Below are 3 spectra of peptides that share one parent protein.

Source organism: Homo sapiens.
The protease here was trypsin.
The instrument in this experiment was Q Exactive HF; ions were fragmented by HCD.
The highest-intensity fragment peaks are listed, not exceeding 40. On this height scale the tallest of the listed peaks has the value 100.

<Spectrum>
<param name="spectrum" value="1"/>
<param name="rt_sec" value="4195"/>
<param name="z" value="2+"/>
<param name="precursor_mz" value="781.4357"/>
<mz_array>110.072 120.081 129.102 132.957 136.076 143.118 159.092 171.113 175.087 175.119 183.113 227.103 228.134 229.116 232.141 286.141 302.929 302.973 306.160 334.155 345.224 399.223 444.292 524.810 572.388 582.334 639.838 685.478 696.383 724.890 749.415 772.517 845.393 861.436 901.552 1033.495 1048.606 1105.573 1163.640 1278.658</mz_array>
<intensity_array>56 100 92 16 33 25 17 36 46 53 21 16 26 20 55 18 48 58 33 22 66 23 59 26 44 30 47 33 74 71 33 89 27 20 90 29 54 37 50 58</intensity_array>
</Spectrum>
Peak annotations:
  120.08 imm. F
  143.12 a_2
  171.11 b_2
  175.12 y_1
  229.12 internal LD
  232.14 y_2
  286.14 internal GLD
  345.22 y_3
  399.22 b_4
  444.29 y_4
  524.81 y_9++
  572.39 y_5
  639.84 y_11++
  685.48 y_6
  696.38 y_12++
  724.89 y_13++
  901.55 y_8
  1048.61 y_9
  1163.64 y_10
  1278.66 y_11
Call: LGLDDFESLKVIGR 99%

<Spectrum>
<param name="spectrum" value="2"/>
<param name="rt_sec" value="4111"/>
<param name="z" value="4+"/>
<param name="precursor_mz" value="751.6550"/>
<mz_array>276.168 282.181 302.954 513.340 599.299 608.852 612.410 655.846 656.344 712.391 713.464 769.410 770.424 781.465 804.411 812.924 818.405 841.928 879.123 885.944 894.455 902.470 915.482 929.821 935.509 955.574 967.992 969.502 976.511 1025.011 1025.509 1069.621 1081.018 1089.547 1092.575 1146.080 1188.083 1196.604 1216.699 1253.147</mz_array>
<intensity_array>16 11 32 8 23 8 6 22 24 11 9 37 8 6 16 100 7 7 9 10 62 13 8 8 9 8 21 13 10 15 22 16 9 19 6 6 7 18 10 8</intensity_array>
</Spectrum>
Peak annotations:
  276.17 y_2
  282.18 b_3-H2O
  599.30 y_9++
  608.85 b_11++
  612.41 b_6
  655.85 y_10++
  656.34 y_10++ isotope
  712.39 y_11++
  713.46 b_7
  769.41 y_12++
  804.41 y_13-NH3++
  812.92 y_13++
  885.94 y_14-NH3++
  894.46 y_14++
  955.57 b_9
  967.99 y_15++
  1025.01 y_16++
  1025.51 y_16++ isotope
  1069.62 b_10
  1081.02 y_17-NH3++
  1089.55 y_17++
  1146.08 y_18++
  1188.08 y_19-NH3++
  1196.60 y_19++
  1216.70 b_11
  1253.15 y_20++
Call: VTVAKLTLENFYSNLILQHEERETR 99%

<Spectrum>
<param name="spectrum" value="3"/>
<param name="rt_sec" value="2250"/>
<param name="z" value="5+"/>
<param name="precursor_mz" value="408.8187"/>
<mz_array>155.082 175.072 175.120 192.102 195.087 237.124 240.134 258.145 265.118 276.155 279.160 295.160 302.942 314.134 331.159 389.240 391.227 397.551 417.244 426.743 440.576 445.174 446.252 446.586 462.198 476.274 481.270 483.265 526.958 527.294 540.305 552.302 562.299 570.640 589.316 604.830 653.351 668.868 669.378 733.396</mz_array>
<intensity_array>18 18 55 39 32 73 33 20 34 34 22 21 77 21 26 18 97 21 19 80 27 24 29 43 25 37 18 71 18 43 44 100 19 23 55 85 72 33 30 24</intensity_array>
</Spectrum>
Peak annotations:
  175.12 y_1
  314.13 b_3-NH3
  331.16 b_3
  391.23 y_6++
  426.74 y_7++
  445.17 b_4-NH3
  446.25 y_11+++
  446.59 y_11+++ isotope
  462.20 b_4
  476.27 y_8++
  526.96 y_13+++
  540.31 y_9++
  570.64 y_14+++
  604.83 y_10++
  668.87 y_11++
  733.40 y_12++
Call: KSDMLEKEQVAHIRAER 99%

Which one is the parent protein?
Serine/threonine-protein kinase 38-like (STK38L, Q9Y2H1).

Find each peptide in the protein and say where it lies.
VTVAKLTLENFYSNLILQHEERETR (21-45), LGLDDFESLKVIGR (85-98), KSDMLEKEQVAHIRAER (123-139).

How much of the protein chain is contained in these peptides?
The peptides include 56 of the 464 residues of the protein (12%).